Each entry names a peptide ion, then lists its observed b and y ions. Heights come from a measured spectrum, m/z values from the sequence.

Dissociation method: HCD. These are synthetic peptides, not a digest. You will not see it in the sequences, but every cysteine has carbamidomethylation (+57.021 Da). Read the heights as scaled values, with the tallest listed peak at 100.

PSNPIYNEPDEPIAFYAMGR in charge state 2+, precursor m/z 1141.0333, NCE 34
175.119 Th, 13 (y1)
185.092 Th, 6 (b2)
232.140 Th, 7 (y2)
299.135 Th, 37 (b3)
363.181 Th, 7 (y3)
396.188 Th, 26 (b4)
434.218 Th, 16 (y4)
509.272 Th, 12 (b5)
597.281 Th, 14 (y5)
672.335 Th, 4 (b6)
744.350 Th, 10 (y6)
786.378 Th, 4 (b7)
815.387 Th, 11 (y7)
915.421 Th, 4 (b8)
1025.524 Th, 45 (y9)
1154.566 Th, 41 (y10)
1269.593 Th, 6 (y11)
1366.646 Th, 100 (y12)
1495.689 Th, 15 (y13)
1609.732 Th, 26 (y14)
1772.795 Th, 23 (y15)
1885.879 Th, 3 (y16)
1982.932 Th, 6 (y17)

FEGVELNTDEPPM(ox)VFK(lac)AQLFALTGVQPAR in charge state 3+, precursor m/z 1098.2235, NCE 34
175.119 Th, 59 (y1)
343.209 Th, 59 (y3)
471.267 Th, 26 (y4)
627.357 Th, 53 (y6)
728.405 Th, 65 (y7)
841.489 Th, 60 (y8)
912.526 Th, 72 (y9)
1059.595 Th, 100 (y10)
1172.679 Th, 50 (y11)
1300.737 Th, 32 (y12)
1371.774 Th, 29 (y13)

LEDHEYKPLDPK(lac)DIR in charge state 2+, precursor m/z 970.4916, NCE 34
175.119 Th, 11 (y1)
288.203 Th, 49 (y2)
495.220 Th, 15 (b4)
624.262 Th, 34 (b5)
700.399 Th, 100 (y5)
787.326 Th, 17 (b6)
791.915 Th, 3 (y12^2)
849.428 Th, 2 (y13^2)
883.436 Th, 2 (b14^2)
915.421 Th, 5 (b7)
1025.563 Th, 48 (y8)
1153.658 Th, 12 (y9)
1240.584 Th, 11 (b10)
1316.721 Th, 13 (y10)
1445.763 Th, 6 (y11)
1652.780 Th, 2 (b13)

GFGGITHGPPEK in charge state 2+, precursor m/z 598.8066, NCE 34
147.113 Th, 28 (y1)
205.097 Th, 29 (b2)
262.119 Th, 11 (b3)
276.155 Th, 10 (y2)
319.140 Th, 20 (b4)
332.674 Th, 6 (y6^2)
373.208 Th, 20 (y3)
383.198 Th, 12 (y7^2)
412.706 Th, 1 (b9^2)
432.224 Th, 3 (b5)
439.740 Th, 4 (y8^2)
468.251 Th, 13 (y9^2)
470.261 Th, 61 (y4)
496.762 Th, 42 (y10^2)
527.282 Th, 85 (y5)
533.272 Th, 3 (b6)
570.296 Th, 13 (y11^2)
664.341 Th, 38 (y6)
670.331 Th, 11 (b7)
727.352 Th, 18 (b8)
765.389 Th, 65 (y7)
824.405 Th, 4 (b9)
878.473 Th, 14 (y8)
921.458 Th, 2 (b10)
935.495 Th, 20 (y9)
992.516 Th, 100 (y10)
1050.500 Th, 12 (b11)

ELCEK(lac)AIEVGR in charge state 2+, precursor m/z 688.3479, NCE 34
175.119 Th, 10 (y1)
232.140 Th, 35 (y2)
243.134 Th, 9 (b2)
331.209 Th, 29 (y3)
422.748 Th, 5 (y7^2)
460.251 Th, 61 (y4)
573.336 Th, 52 (y5)
644.373 Th, 100 (y6)
844.489 Th, 59 (y7)
973.531 Th, 51 (y8)

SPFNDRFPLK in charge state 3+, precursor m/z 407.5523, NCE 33
147.113 Th, 100 (y1)
185.092 Th, 16 (b2)
260.197 Th, 9 (y2)
357.250 Th, 14 (y3)
359.169 Th, 7 (b6^2)
445.248 Th, 16 (y7^2)
518.782 Th, 45 (y8^2)
567.309 Th, 10 (y9^2)
660.419 Th, 10 (y5)
775.446 Th, 13 (y6)
889.489 Th, 30 (y7)
1036.557 Th, 22 (y8)